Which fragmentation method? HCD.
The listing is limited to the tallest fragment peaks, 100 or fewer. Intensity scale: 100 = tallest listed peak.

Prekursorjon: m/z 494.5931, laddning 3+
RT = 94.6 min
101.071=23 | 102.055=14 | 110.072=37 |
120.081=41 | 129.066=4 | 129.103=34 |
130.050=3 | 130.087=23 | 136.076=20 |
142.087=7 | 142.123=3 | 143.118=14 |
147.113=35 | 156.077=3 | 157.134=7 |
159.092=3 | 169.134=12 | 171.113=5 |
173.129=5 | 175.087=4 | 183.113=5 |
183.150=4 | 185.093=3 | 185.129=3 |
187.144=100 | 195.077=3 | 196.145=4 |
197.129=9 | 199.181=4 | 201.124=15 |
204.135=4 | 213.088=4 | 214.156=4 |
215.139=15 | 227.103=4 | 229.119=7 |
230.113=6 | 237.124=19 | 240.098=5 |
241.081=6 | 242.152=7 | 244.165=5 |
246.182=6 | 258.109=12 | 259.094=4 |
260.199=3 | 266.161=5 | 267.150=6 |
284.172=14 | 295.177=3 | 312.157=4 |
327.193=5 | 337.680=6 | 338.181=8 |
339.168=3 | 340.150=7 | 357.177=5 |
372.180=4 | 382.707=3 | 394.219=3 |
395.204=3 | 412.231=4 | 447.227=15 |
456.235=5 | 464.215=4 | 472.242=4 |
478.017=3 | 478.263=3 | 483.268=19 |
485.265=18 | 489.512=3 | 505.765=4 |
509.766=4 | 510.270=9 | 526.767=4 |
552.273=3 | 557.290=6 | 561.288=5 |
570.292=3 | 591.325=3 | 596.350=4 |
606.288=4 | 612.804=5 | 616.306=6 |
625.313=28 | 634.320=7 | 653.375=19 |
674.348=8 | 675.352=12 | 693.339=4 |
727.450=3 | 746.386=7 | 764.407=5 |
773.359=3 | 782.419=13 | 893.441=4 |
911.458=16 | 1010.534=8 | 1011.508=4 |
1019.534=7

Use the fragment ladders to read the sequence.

The neutral mass of the precursor (m/z 494.5931, 3+) is 1480.757 Da.

y ladder from the C-terminus, baseline water + proton = 19.018:
y1 147.113: +128.095 = K
y2 284.172: +137.059 = H
y3 412.231: +128.059 = Q
y4 483.268: +71.037 = A
y5 596.350: +113.082 = L/I
y6 653.375: +57.025 = G
y7 782.419: +129.044 = E
y8 911.458: +129.039 = E
y9 1010.534: +99.076 = V
The gap from the last y ion to the whole peptide (MH+) is 471.23, which corresponds to an unread stretch

b series, N-terminal residue first, counted from a proton (1.007):
b2 215.139: +214.132 = a gap that may be L/I + T (this step gives no order)
b4 472.242: +257.103 = a gap that may be A + W, or C(+57.02) + P, or E + Q (this step gives no order)

Together the steps give <214.132><257.103>VEEGLAQHK, with each open stretch written as its mass. I and L are not distinguished.

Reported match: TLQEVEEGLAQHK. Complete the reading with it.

214.132 = TL (calculated 214.132)
257.103 = QE (calculated 257.101)
The whole peptide comes to 1480.752 Da, against 1480.757 measured.

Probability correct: 99%
Annotated peaks: 187.144 a2+, 110.072 imm. H, 147.113 y1+, 129.103 y1-H2O+, 625.313 y11-H2O++, 130.087 y1-NH3+, 101.071 imm. Q, 483.268 y4+, 653.375 y6+, 911.458 y8+, 201.124 int(EV-CO), 215.139 b2+, 447.227 y8-H2O++, 284.172 y2+, 143.118 int(GL-CO), 102.055 imm. E, 782.419 y7+, 258.109 int(QE), 197.129 b2-H2O+, 1010.534 y9+, 242.152 int(LQ), 229.119 int(EV), 634.320 y11++, 157.134 int(LA-CO), 241.081 int(EE-H2O), 230.113 int(QE-CO), 267.150 y2-NH3+, 240.098 int(QE-H2O), 764.407 y7-H2O+, 561.288 y10-H2O++, 456.235 y8++, 171.113 int(GL), 327.193 y6++, 266.161 y2-H2O+, 357.177 int(QEV), 505.765 y9++, 472.242 b4+, 893.441 y8-H2O+, 412.231 y3+, 214.156 int(LQ-CO), 596.350 y5+, 259.094 int(EE), 570.292 y10++, 339.168 int(QEV-H2O), 395.204 y3-NH3+, 185.129 int(LA), 382.707 y7-H2O++, 394.219 y3-H2O+